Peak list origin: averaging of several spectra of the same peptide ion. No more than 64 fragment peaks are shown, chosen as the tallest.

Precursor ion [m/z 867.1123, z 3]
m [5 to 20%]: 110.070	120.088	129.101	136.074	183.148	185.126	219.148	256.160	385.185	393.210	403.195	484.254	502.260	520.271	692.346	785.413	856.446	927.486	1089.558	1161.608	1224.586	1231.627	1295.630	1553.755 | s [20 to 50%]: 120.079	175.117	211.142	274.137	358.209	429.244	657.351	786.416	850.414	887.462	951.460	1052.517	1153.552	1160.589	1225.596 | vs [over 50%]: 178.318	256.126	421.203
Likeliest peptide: SSVFVPLFAVEQAATTTGTWM(+15.99)LAR (highly likely, 90%)
Elemental formula: C118H183N29O35S | Monoisotopic mass: 2598.3152 Da | Protein: Lipid A biosynthesis lauroyltransferase (lpxL, P0ACV0) | Species: Escherichia coli | Residues whose order the peaks leave open: S1-V3, P6-Q12, G18-T19, W20-A23
Peak labels: imm(F) = 120.08; y1 = 175.12; int(PL-CO) = 183.15; int(LA) = 185.13; int(PL) = 211.14; b3-H2O = 256.13; b3 = 274.14; int(PLF) = 358.21; a4 = 393.21; b4-H2O = 403.20; b4 = 421.20; int(PLFA) = 429.24; b5-H2O = 502.26; b5 = 520.27; int(PLFAVE) = 657.35; y5 = 692.35; y7-CH4SO = 786.42; y7 = 850.41; y8-CH4SO = 887.46; y8 = 951.46; y9 = 1052.52; y10-CH4SO = 1089.56; y10 = 1153.55; y11-CH4SO = 1160.59; y11-CH4SO M+1 = 1161.61; y11 = 1224.59; y11 M+1 = 1225.60; y12-CH4SO = 1231.63; y12 = 1295.63

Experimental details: The specimen is from Escherichia coli. Peptide fragmentation: HCD.